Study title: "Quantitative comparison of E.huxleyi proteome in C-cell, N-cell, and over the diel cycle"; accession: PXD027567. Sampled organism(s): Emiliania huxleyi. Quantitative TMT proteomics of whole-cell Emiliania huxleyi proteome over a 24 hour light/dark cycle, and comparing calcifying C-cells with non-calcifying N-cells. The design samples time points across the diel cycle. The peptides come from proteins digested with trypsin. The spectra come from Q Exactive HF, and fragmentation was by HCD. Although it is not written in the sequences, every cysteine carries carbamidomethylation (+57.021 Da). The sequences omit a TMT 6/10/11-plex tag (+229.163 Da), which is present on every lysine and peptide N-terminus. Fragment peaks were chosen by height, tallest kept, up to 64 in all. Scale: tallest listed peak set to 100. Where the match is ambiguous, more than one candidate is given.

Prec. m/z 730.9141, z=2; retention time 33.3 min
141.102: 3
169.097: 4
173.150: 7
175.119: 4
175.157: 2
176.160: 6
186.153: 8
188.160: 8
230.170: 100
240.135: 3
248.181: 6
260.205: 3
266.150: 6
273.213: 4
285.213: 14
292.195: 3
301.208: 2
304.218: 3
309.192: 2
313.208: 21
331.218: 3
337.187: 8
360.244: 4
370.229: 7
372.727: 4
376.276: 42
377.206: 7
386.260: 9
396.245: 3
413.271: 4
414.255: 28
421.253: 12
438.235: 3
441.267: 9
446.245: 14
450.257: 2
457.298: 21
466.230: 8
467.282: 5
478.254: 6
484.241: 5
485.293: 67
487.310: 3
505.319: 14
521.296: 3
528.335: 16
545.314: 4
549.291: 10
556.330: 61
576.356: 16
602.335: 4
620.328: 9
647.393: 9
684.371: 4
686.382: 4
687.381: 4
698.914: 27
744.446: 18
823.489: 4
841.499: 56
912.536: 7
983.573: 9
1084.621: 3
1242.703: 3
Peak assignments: 230.170 -> tag ion | 240.135 -> int(AAP) | 266.150 -> int(APP) | 337.187 -> int(AAPP) | 372.727 -> y5++ | 376.276 -> y1 | 377.206 -> b1 | 414.255 -> b2-CH4SO | 421.253 -> y6++ | 450.257 -> a2 | 466.230 -> int(PPAAE) | 478.254 -> b2 | 485.293 -> b3-CH4SO | 487.310 -> y2-H2O | 505.319 -> y2 | 521.296 -> a3 | 549.291 -> b3 | 556.330 -> b4-CH4SO | 576.356 -> y3 | 620.328 -> b4 | 647.393 -> y4 | 698.914 -> p-CH4SO++ | 744.446 -> y5 | 823.489 -> y6-H2O | 841.499 -> y6 | 912.536 -> y7 | 983.573 -> y8 | 1084.621 -> y9
Rank 1: M(+15.99)TAAPPAAEK
Match probability: 0.99
Precursor mass error: +1.8 ppm; Matched intensity: 70%; Bonds covered: 9 of 9; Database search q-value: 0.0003; Neutral mass: 1459.814 Da